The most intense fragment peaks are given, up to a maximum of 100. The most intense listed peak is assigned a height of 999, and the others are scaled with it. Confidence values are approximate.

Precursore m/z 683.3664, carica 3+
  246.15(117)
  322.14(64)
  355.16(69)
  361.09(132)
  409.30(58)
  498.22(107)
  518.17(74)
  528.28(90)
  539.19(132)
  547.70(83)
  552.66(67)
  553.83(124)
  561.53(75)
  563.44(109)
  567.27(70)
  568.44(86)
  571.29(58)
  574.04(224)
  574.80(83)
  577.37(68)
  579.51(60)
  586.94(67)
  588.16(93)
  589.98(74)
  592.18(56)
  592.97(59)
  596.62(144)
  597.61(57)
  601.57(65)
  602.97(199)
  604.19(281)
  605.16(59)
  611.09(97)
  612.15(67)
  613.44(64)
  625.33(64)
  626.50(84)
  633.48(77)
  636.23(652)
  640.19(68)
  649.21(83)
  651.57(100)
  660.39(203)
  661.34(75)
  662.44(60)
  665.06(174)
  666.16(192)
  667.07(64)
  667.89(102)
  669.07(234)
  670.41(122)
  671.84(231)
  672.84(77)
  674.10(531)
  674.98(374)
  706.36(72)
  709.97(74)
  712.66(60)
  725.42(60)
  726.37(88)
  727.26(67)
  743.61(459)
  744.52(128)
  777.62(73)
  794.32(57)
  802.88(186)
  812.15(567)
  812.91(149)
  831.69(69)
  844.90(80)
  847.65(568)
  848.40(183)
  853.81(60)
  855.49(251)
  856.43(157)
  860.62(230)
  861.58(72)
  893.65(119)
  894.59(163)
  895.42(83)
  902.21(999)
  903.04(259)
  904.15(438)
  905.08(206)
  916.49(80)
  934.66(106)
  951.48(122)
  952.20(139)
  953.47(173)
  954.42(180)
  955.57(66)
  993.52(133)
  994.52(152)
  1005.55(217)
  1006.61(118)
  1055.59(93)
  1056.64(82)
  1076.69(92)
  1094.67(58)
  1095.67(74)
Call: AAVLAHPSFVTVEDIHDVK
Certainty: 99%
Modified residues: none
Elemental formula: C93H146N24O28
Theoretical neutral mass: 2047.0738 Da
Mass error: +1.7 ppm
Share of listed intensity explained: 42%
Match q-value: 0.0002
From protein: Dienelactone hydrolase domain-containing protein (KP509_04G083800, A0A8T2UZ14)
Residues: 172-190
Organism: Ceratopteris richardii
Observed mass: 2047.077 Da
Residues the ladder does not order: D14-I15
Matched peaks: 246.15 (y2), 361.09 (y3), 498.22 (y4), 726.37 (y6), 855.49 (y7), 954.42 (y8), 1055.59 (y9), 528.28 (y9^2), 651.57 (y11^2), 743.61 (y13^2), 812.15 (y14^2), 847.65 (y15^2), 904.15 (y16^2), 953.47 (y17^2), 636.23 (y17^3), 355.16 (b4), 660.39 (b7), 894.59 (b9), 993.52 (b10), 1094.67 (b11), 902.21 (b17^2), 951.48 (b18^2), 563.44 (b6 or b16^3), 661.34 (b7+i), 856.43 (y7+i), 895.42 (b9+i), 955.57 (y8+i)

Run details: The sample was taken from Ceratopteris richardii. Sample details: run type: fraction series; material: frond extract; extract: native extract, size exclusion chromatography. Enzyme used for proteolysis: trypsin. MS used: Orbitrap Fusion. Fragment masses are of low resolution, good to about 0.5 m/z.